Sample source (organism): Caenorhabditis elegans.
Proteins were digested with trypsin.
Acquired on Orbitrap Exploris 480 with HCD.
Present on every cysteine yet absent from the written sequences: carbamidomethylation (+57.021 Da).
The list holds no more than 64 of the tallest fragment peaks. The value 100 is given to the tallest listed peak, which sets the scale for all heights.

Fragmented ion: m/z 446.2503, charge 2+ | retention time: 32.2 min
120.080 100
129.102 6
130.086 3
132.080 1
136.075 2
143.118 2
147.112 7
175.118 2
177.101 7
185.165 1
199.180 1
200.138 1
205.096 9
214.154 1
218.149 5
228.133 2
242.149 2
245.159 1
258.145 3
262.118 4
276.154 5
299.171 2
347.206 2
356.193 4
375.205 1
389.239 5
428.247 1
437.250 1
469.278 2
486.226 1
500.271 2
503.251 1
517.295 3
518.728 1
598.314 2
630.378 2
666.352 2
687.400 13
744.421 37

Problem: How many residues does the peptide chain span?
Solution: 8 amino acid residues.

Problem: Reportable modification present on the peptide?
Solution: No, none.

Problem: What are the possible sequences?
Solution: FGGLQIEK - 0.99

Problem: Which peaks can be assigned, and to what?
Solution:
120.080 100 imm F
129.102 6 y1-18
130.086 3 y1-17
132.080 1 unassigned
136.075 2 unassigned
143.118 2 unassigned
147.112 7 y1
175.118 2 unassigned
177.101 7 a2
185.165 1 unassigned
199.180 1 unassigned
200.138 1 unassigned
205.096 9 b2
214.154 1 LQ-28 internal
218.149 5 unassigned
228.133 2 GGL internal
242.149 2 LQ internal
245.159 1 unassigned
258.145 3 y2-18
262.118 4 b3
276.154 5 y2
299.171 2 GLQ internal
347.206 2 unassigned
356.193 4 GGLQ internal
375.205 1 unassigned
389.239 5 y3
428.247 1 unassigned
437.250 1 unassigned
469.278 2 unassigned
486.226 1 unassigned
500.271 2 y4-17
503.251 1 unassigned
517.295 3 y4
518.728 1 unassigned
598.314 2 unassigned
630.378 2 y5
666.352 2 unassigned
687.400 13 y6
744.421 37 y7

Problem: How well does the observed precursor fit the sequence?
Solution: Theoretical m/z = 446.2504, thus error = -0.1 ppm.